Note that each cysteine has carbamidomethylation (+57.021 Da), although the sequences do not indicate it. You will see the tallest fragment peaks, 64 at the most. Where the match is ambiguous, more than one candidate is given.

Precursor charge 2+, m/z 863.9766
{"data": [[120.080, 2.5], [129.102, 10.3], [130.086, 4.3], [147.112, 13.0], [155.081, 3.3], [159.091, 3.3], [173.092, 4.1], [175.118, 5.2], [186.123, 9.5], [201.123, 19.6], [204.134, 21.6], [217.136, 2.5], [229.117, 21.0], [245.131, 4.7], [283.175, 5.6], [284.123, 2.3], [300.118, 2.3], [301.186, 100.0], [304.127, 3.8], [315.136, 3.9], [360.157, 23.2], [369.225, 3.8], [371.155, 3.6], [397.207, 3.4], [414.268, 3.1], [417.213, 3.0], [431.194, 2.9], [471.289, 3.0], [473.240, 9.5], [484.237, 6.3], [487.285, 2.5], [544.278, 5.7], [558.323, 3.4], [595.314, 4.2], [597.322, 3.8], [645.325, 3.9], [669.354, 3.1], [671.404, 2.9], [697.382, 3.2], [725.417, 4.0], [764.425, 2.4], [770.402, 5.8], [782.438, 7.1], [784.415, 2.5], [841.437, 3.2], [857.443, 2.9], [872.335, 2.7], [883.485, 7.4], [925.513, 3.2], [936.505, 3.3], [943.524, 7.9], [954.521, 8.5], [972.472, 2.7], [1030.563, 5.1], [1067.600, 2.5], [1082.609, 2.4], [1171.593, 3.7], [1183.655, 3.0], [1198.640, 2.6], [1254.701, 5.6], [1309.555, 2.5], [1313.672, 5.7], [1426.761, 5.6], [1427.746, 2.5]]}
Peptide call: DIMLATGKLSPDAIPGK
Chance of being right: 95%
Mods: none; Calculated monoisotopic mass: 1725.9335 Da; Precursor mass error: +3.0 ppm; Intensity explained: 73%; Backbone bonds with an ion: 11 of 16; Protein: Fatty acid synthase (FASN, P49327); Organism: Homo sapiens; Neutral mass: 1725.939 Da; Order not shown by the fragments: D1-I2, G7-L9, P11-A13
Peak labels: y1 147.112, y2 204.134, y3 301.186, y4 414.268, y7 697.382, y8 784.415, y11 1082.609, y12 1183.655, y13 1254.701, b2 229.117, b3 360.157, b4 473.240, b5 544.278, b6 645.325, b9 943.524, b10 1030.563, b13 1313.672, b14 1426.761, y1-18 129.102, y1-17 130.086, y2-18 186.123, y3-18 283.175, b9-18 925.513, a2 201.123, internal PG 155.081, internal AT 173.092, internal IM-28 217.136, internal IM 245.131, internal PDA 284.123, internal SPD 300.118, internal SPDA 371.155, internal PDAI 397.207, internal MLAT 417.213

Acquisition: The sample comes from Homo sapiens. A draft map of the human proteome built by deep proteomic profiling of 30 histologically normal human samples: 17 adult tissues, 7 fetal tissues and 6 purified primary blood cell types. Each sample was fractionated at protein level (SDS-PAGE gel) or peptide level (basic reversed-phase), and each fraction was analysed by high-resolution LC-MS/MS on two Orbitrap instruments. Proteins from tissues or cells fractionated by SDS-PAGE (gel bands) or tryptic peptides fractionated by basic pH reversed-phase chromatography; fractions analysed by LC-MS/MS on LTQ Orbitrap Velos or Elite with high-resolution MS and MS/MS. Conditions of this sample: clinical group: histologically normal; time: fetal; material: testis; extract: basic reversed-phase peptide fractionation; method: basic reversed-phase fractionation, LTQ Orbitrap Elite; fraction: 29. Digest: trypsin. Frag. method: HCD.